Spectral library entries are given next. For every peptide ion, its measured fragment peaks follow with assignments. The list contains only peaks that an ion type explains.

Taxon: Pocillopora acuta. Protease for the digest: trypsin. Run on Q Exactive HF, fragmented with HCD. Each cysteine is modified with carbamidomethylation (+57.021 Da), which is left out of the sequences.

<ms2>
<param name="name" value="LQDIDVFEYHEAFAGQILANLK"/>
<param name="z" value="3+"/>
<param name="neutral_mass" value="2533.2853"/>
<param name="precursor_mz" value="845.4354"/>
<m_z>242.150 357.175 1147.071 1145.670 1274.709 856.526 225.123 445.277 927.566 558.361 1411.768 1074.635 374.240 1033.024 344.145 244.092 925.975 975.510 1089.567 340.150 671.445 1574.834 260.196 787.919 443.213 1202.602 491.217 229.118</m_z>
<y>100.0 99.1 63.1 54.7 52.5 49.9 47.8 45.8 45.7 44.6 42.0 41.3 38.7 38.0 34.9 32.6 32.0 22.6 22.2 21.9 21.4 19.4 18.7 17.5 17.4 15.9 15.8 13.5</y>
<ann>"b2" "b3" "y20^2" "y11" "y12" "y8" "b2-17" "y4" "y9" "y5" "y13" "y10" "y3" "y18^2" "int. DID" "int. QD" "y16^2" "y17^2" "y19^2" "b3-17" "y6" "y14" "y2" "y14^2" "int. DIDV" "y21-17^2" "int. DVFE" "int. DI"</ann>
</ms2>
Confidence: high, 99%